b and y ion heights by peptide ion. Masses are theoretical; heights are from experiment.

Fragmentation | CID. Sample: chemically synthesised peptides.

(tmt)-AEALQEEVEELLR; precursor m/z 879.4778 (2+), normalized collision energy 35
288.203 | 3% <y2>
301.207 | 23% <b1>
401.287 | 31% <y3>
430.250 | 80% <b2>
501.287 | 89% <b3>
530.330 | 54% <y4>
614.371 | 81% <b4>
659.372 | 16% <y5>
729.378 | 1% <y12++>
742.430 | 81% <b5>
758.441 | 64% <y6>
871.472 | 55% <b6>
887.483 | 32% <y7>
1000.515 | 100% <b7>
1016.526 | 53% <y8>
1099.583 | 55% <b8>
1144.584 | 61% <y9>
1228.626 | 69% <b9>
1257.668 | 64% <y10>
1328.706 | 93% <y11>
1357.668 | 65% <b10>
1457.748 | 53% <y12>
1470.753 | 32% <b11>
1583.837 | 27% <b12>

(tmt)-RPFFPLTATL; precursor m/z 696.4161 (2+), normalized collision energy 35
233.150 | 4% <y2>
386.271 | 6% <b1>
437.760 | 6% <b5++>
494.303 | 8% <b6++>
544.826 | 39% <b7++>
580.345 | 68% <b8++>
615.371 | 9% <y6>
630.869 | 100% <b9++>
762.440 | 2% <y7>
777.461 | 15% <b4>
987.598 | 12% <b6>
1006.561 | 3% <y9>
1088.645 | 6% <b7>
1159.682 | 12% <b8>

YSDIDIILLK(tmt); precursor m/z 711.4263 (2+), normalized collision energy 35
366.130 | 5% <b3>
376.276 | 100% <y1>
472.323 | 1% <y6++>
479.214 | 6% <b4>
489.360 | 82% <y2>
528.865 | 2% <y7++>
586.379 | 3% <y8++>
594.241 | 14% <b5>
602.444 | 70% <y3>
629.895 | 3% <y9++>
715.528 | 27% <y4>
820.409 | 37% <b7>
828.612 | 11% <y5>
933.493 | 44% <b8>
943.639 | 16% <y6>
1046.577 | 43% <b9>
1056.723 | 1% <y7>

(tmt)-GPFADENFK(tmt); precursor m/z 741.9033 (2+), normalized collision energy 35
287.192 | 11% <b1>
376.276 | 18% <y1>
523.344 | 16% <y2>
531.313 | 12% <b3>
598.811 | 9% <y8++>
602.350 | 19% <b4>
637.387 | 28% <y3>
717.377 | 100% <b5>
766.430 | 82% <y4>
846.419 | 23% <b6>
881.457 | 26% <y5>
952.494 | 17% <y6>
960.462 | 15% <b7>
1099.562 | 4% <y7>
1107.531 | 11% <b8>
1196.615 | 29% <y8>

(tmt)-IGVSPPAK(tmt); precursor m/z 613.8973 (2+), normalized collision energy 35
321.213 | 2% <y4++>
343.254 | 21% <b1>
376.276 | 11% <y1>
400.276 | 23% <b2>
447.313 | 4% <y2>
499.344 | 57% <b3>
544.366 | 18% <y3>
586.376 | 76% <b4>
641.418 | 100% <y4>
683.429 | 1% <b5>
728.450 | 63% <y5>
827.519 | 8% <y6>
851.519 | 5% <b7>
884.540 | 42% <y7>

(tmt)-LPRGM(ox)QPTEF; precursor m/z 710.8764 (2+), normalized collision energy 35
343.254 | 21% <b1>
464.765 | 7% <b6++>
493.229 | 14% <y4>
563.816 | 7% <b8++>
596.408 | 57% <b3>
628.337 | 100% <b9++>
928.524 | 14% <b6>
1078.499 | 36% <y9>